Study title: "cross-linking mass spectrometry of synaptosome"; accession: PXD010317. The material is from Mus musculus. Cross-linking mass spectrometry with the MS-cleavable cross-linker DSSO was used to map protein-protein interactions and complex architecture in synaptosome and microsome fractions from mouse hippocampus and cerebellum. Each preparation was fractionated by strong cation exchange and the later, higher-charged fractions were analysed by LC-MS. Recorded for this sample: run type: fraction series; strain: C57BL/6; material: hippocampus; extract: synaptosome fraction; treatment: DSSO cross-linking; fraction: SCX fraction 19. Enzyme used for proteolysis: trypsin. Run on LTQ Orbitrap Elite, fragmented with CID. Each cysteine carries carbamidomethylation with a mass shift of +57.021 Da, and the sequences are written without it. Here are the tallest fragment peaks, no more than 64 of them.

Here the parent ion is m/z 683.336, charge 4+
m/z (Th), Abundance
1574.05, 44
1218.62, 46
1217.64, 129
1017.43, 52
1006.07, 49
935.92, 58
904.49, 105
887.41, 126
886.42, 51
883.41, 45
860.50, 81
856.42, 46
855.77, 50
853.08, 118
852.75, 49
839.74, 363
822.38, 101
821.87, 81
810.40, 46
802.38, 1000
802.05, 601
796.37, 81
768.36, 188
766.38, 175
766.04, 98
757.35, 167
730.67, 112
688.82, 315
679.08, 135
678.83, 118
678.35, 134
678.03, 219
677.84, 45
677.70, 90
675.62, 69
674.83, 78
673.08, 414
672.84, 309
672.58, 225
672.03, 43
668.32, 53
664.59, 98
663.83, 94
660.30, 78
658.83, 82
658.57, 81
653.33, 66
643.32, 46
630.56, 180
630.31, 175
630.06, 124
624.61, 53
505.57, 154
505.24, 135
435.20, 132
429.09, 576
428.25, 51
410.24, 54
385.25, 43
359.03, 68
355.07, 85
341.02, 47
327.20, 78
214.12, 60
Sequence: [Carbamyl]-GLLTIRYPMEHGVVRDWNDMER [likely, 80%]
Annotation:
mz,ion
435.20,y3
660.30,y10++
688.82,y11++
757.35,y12++
505.24,y12+++
821.87,y13++
935.92,y15++
730.67,y17+++
768.36,y18+++
802.05,y19+++
839.74,y20+++
630.06,y20++++
214.12,b2
327.20,b3
428.25,b4
860.50,b7
1217.64,b10
677.84,b11++
766.04,b19+++
852.75,b21+++
410.24,b4-H2O
678.83,precursor-H2O++++
679.08,precursor-NH3++++
505.57,y12+++ 13C
630.31,y20++++ 13C
630.56,y20++++ 13C2
766.38,b19+++ 13C
802.38,y19+++ 13C
822.38,y13++ 13C